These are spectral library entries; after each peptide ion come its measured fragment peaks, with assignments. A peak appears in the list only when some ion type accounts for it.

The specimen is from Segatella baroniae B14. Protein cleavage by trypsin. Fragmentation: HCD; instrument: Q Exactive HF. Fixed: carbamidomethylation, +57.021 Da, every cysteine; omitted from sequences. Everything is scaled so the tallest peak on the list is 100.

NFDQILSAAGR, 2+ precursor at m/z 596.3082
86.097   8 imm(L/I)
87.056   3 a1
88.040   10 imm(D)
101.071   4 imm(Q)
120.081   31 imm(F)
175.119   5 y1
232.140   6 y2
234.123   70 a2
244.092   9 int(DQ)
245.092   12 b2-NH3
262.118   31 b2
303.176   9 y3
357.178   4 int(DQI)
359.134   4 b3-H2O
360.118   7 b3-NH3
374.213   14 y4
377.145   13 b3
391.161   7 int(FDQ)
461.246   51 y5
488.176   5 b4-NH3
505.202   13 b4
574.330   100 y6
618.286   4 b5
687.414   47 y7
798.447   12 y8-NH3
815.472   35 y8
913.476   6 y9-NH3
930.498   73 y9
P(correct): 0.99

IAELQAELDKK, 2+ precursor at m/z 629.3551
101.071   7 imm(Q)
102.055   7 imm(E)
129.102   28 y1-H2O
130.086   9 y1-NH3
147.113   18 y1
157.134   60 a2
185.128   100 b2
201.087   25 int(AE)
242.150   13 int(LQ)
244.129   9 int(DK)
275.208   44 y2
286.175   7 a3
314.171   82 b3
390.235   15 y3
427.256   12 b4
442.229   13 int(AELQ)
472.774   15 y8++
503.319   19 y4
528.290   20 y9-H2O++
537.296   17 y9++
555.311   7 b5
572.814   35 y10++
632.362   20 y5
703.398   66 y6
813.445   13 y7-H2O
814.433   30 y7-NH3
831.457   45 y7
944.541   48 y8
1055.568   8 y9-H2O
1073.584   43 y9
1144.620   29 y10
P(correct): 0.99

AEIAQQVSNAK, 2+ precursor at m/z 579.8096
84.045   6 imm(E-H2O)
86.097   77 imm(L/I)
101.071   9 imm(Q)
102.055   12 imm(E)
129.102   12 y1-H2O
147.113   7 y1
157.134   9 int(IA-CO)
173.092   51 a2
185.129   9 int(IA)
200.103   11 int(AQ)
201.087   100 b2
218.150   9 y2
257.124   6 int(QQ)
286.176   6 a3
313.187   7 int(IAQ)
314.171   34 b3
315.169   8 y3-NH3
328.161   10 int(AQQ)
332.193   13 y3
378.704   15 y7-H2O++
385.209   9 b4
402.195   5 y4-NH3
419.225   53 y4
427.231   5 int(AQQV)
518.294   35 y5
628.339   8 y6-H2O
629.326   17 y6-NH3
646.353   37 y6
756.404   9 y7-H2O
757.385   28 y7-NH3
774.411   36 y7
828.423   11 y8-NH3
845.449   83 y8
958.533   26 y9
P(correct): 0.99